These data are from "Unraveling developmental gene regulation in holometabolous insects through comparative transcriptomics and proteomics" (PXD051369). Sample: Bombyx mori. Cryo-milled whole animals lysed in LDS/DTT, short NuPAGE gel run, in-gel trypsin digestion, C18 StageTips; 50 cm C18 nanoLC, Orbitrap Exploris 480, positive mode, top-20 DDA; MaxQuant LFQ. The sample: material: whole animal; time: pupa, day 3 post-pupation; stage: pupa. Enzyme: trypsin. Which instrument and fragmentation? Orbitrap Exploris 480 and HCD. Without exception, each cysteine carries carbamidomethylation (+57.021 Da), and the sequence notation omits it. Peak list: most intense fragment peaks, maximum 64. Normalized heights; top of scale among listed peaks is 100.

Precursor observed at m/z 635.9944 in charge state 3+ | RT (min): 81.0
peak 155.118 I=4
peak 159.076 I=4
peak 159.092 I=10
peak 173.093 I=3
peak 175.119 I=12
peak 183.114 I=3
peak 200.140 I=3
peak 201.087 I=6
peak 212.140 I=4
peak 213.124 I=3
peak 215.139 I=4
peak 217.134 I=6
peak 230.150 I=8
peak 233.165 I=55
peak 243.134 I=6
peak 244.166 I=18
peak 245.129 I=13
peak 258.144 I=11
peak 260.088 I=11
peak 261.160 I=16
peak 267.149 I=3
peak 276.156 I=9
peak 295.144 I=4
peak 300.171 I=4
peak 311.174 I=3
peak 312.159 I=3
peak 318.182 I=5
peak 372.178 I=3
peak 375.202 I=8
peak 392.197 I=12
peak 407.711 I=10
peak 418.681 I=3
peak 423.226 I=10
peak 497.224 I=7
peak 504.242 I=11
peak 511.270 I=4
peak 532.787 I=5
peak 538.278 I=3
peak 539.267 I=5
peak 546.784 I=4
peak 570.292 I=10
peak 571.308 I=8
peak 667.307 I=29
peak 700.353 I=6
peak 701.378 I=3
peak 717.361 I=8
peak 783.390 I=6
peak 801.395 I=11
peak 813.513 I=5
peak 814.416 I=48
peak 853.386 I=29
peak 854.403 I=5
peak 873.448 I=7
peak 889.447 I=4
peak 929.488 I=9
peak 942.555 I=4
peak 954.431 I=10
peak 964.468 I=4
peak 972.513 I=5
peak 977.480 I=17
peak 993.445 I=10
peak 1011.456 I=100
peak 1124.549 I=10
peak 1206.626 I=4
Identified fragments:
276.156	y2 +EK
423.226	y3 +F
570.292	y4 +F
717.361	y5 +F
814.416	y6 +P
407.711	y6++
977.480	y7 +Y
1206.626	y9 +TK
889.447	y14++
200.140	b2 +KA
571.308	b5 +ELE
700.353	b6 +E
801.395	b7 +T
929.488	b8 +K
546.784	b9++ +Y
258.144	y2-H2O
183.114	b2-NH3
311.174	b3-H2O
312.159	b3-NH3
213.124	b4-NH3++
783.390	b7-H2O
392.197	b7-H2O++
372.178	int(ELE)
539.267	int(PFFF)
Likeliest peptide: KAELEETKYPFFFEK (prob. 99%)
PTMs: none
Formula: C92H132N18O26
Calculated monoisotopic mass: 1904.9560 Da
Precursor mass error: +2.8 ppm
Backbone bonds with an ion: 11 of 14
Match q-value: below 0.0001
Protein: glutathione transferase (GST sigma, Q5CCJ4)
Organism: Bombyx mori
Neutral mass: 1904.961 Da
Residues the ladder does not order: E3-E5, E14-K15
Likely also present: FLGTWYEAER (2+, m/z 636.31): y1 175.119, b2 261.160, b3 318.182, y3 375.202, y4 504.242, y5 667.307, y6 853.386, y7 954.431, y8 1011.456